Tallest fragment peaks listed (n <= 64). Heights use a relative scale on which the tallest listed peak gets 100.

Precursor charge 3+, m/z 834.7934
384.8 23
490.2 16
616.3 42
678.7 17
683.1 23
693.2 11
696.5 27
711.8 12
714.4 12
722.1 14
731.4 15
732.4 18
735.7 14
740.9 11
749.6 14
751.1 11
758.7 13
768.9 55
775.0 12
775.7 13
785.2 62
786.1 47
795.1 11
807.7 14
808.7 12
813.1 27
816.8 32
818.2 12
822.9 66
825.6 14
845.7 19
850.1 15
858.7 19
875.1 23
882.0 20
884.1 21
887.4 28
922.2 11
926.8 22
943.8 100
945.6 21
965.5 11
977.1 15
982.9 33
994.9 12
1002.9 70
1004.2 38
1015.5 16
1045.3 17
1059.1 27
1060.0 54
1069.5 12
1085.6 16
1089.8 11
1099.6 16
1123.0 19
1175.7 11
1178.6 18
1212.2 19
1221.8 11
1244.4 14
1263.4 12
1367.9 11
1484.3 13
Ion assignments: 616.3 (y5), 1004.2 (y9), 875.1 (y17²⁺), 1002.9 (y20²⁺), 1060.0 (y21²⁺), 384.8 (b4), 683.1 (b7), 882.0 (b9), 714.4 (b15²⁺), 749.6 (b16²⁺), 785.2 (b17²⁺), 858.7 (b18²⁺), 887.4 (b19²⁺), 943.8 (b20²⁺), 1178.6 (b24²⁺)
Candidate: GLDVIGQAQTGTGKTAAFGLPMLQK
Reliability: 99%
Modifications: none
Calculated mass: 2501.3312 Da
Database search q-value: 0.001

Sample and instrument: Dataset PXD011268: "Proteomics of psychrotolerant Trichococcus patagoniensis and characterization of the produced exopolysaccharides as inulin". Sample species: Trichococcus patagoniensis. The study examines cold adaptation in the psychrotolerant bacterium Trichococcus patagoniensis, which grows best at 30 °C but can grow below 0 °C and produces exopolysaccharide in the cold. Proteomes of cells grown at 0 °C and 30 °C were compared in quadruplicate cultures. Each sample was split into 4 gel slices, and the exopolysaccharide was characterised. Recorded for this sample: strain: DSM 18806T; material: cells; treatment: growth at 0 °C; extract: French press lysate, in-gel tryptic digest; fraction: gel slice b. The proteins underwent trypsin digestion. Measured on LTQ Orbitrap (CID). MS2 resolution: low (0.5 m/z tolerance).